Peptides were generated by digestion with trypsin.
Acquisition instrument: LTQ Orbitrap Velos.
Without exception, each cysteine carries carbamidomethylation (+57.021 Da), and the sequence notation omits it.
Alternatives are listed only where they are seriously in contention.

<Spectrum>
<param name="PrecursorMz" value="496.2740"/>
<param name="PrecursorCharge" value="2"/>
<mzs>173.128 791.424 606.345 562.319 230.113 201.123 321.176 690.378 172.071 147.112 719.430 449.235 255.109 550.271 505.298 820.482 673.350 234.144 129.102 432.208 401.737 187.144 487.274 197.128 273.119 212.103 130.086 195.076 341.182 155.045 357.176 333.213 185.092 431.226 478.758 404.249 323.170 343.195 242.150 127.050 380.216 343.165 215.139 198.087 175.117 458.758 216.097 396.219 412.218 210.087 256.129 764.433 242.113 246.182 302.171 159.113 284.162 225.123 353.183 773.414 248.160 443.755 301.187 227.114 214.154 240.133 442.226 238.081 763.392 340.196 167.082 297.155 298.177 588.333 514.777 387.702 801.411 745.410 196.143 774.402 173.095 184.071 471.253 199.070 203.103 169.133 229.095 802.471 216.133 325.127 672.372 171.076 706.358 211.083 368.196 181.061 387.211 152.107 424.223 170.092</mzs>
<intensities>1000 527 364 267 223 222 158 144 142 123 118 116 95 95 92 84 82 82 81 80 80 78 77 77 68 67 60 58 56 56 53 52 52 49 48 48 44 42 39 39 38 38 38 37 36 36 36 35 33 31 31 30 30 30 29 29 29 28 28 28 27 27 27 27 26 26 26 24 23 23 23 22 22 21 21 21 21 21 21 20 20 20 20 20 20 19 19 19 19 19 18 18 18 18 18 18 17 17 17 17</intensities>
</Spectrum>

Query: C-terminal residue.
K (lysine).

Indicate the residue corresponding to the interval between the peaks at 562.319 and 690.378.
The gap equals 128.059 and corresponds to glutamine (Q), which has a residue mass of 128.059.

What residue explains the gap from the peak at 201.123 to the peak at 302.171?
The difference is 101.048, which corresponds to threonine (T), residue mass 101.048.

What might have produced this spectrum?
* SITQIQSSK, probability 99%

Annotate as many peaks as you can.
129.102 (y1-H2O), 130.086 (y1-NH3), 147.112 (y1), 173.128 (a2), 187.144 (int(IT-CO)), 197.128 (int(IT-H2O)), 198.087 (int(QS-H2O)), 201.123 (b2), 212.103 (int(TQ-H2O)), 214.154 (int(QI-CO)), 215.139 (int(IT)), 216.097 (int(QS)), 216.133 (y2-H2O), 225.123 (y4 2+), 230.113 (int(TQ)), 234.144 (y2), 242.150 (int(QI)), 284.162 (b3-H2O), 302.171 (b3), 321.176 (y3), 343.195 (int(ITQ)), 387.211 (y7-H2O 2+), 387.702 (y7-NH3 2+), 396.219 (y7 2+), 412.218 (b4-H2O), 431.226 (y4-H2O), 432.208 (y4-NH3), 443.755 (y8-H2O 2+), 449.235 (y4), 471.253 (int(TQIQ)), 487.274 (p-H2O 2+), 562.319 (y5), 672.372 (y6-H2O), 673.350 (y6-NH3), 690.378 (y6), 773.414 (y7-H2O), 774.402 (y7-NH3), 791.424 (y7)